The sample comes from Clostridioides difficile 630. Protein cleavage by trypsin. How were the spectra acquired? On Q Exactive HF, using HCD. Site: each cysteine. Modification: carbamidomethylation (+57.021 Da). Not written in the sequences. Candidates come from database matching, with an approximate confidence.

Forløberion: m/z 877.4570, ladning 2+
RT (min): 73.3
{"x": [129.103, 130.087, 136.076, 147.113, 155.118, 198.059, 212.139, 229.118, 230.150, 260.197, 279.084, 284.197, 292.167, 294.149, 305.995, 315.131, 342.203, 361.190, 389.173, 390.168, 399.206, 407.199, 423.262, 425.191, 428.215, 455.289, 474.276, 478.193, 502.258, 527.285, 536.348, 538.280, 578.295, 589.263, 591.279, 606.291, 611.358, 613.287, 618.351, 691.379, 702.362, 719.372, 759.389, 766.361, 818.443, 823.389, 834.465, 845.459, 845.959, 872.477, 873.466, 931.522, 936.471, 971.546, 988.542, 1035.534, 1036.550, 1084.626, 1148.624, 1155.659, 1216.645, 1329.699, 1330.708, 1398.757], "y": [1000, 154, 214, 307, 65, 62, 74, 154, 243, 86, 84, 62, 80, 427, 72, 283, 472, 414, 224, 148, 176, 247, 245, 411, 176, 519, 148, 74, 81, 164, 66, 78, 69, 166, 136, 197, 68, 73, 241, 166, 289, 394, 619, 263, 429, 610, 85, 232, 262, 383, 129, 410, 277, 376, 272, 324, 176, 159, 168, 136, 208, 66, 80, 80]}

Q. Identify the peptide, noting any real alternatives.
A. KYDQAIVIGPMIMM[Oxidation]K
Confidence: good
Runners-up: none found

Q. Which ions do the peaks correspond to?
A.
129.103: y1-18
130.087: y1-17
136.076: imm. Y
147.113: y1
230.150: y2-64
279.084: int(MM[Oxidation])
284.197: int(AIV)
292.167: b2
294.149: y2
315.131: int(DQA)
361.190: y3-64
390.168: b3-17
399.206: int(IGPM)
407.199: b3
425.191: y3
428.215: int(DQAI)
474.276: y4-64
478.193: int(YDQA)
538.280: y4
578.295: a5
589.263: b5-17
606.291: b5
691.379: a6
719.372: b6
759.389: y7-64
766.361: y6
818.443: b7
823.389: y7
845.459: p-64^2
845.959: p-64^2 13C
872.477: y8-64
931.522: b8
936.471: y8
971.546: y9-64
988.542: b9
1035.534: y9
1084.626: y10-64
1148.624: y10
1155.659: y11-64
1216.645: b11
1329.699: b12
1330.708: y12-17
1398.757: y13-64